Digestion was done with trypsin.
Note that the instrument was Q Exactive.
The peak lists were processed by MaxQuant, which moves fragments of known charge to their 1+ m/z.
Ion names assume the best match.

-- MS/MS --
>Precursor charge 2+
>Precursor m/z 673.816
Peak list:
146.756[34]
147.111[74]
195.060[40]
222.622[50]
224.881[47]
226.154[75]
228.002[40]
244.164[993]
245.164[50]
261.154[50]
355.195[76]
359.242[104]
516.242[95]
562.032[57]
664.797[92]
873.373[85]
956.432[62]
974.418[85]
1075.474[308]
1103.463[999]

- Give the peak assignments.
  - 147.11: y1 +K
- 244.16: y2 +P
- 516.24: b4
- 873.37: b7 +PME
- 974.42: b8 +T
- 1103.46: b9 +E
- 226.15: y2-H2O
- 355.20: y3-H2O
- 1075.47: a9

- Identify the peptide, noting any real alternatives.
  #1 RTEEPMETEPK: 0.99

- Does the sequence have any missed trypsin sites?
  1: after R1.